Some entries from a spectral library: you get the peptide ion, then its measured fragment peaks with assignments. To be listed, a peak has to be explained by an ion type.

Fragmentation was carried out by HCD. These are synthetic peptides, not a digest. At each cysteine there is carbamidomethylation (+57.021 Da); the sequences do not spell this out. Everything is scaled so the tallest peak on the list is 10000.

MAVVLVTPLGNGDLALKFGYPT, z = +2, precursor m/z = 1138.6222
[203.08, 810] "b2"
[217.12, 7681] "y2"
[270.18, 665] "int AVV"
[302.15, 3264] "b3"
[373.23, 1203] "a4"
[380.18, 814] "y3"
[383.26, 1212] "int AVVL"
[401.22, 3361] "b4"
[486.31, 1196] "a5"
[496.25, 885] "int KFGY"
[514.31, 7905] "b5"
[585.38, 676] "a6"
[613.37, 7022] "b6"
[686.42, 781] "a7"
[696.41, 2047] "b7-H2O"
[712.37, 2217] "y6"
[714.42, 5544] "b7"
[781.91, 806] "y15++"
[825.45, 965] "y7"
[832.44, 671] "y16++"
[896.48, 1035] "y8"
[1009.57, 751] "y9"
[1129.61, 784] "prec-H2O++"
[1130.10, 1582] "prec-NH3++"
[1181.62, 786] "y11"
[1352.68, 1054] "y13"
[1353.68, 1185] "y13 iso1"
[1447.76, 1107] "y14-H2O"
[1451.78, 574] "b15"
[1545.81, 577] "y15-NH3"
[1546.82, 717] "y15-NH3 iso1"
[1547.83, 772] "y15-NH3 iso2"
[1562.82, 10000] "y15"
[1663.87, 4856] "y16"
[1762.94, 1542] "y17"
Est. probability: 99%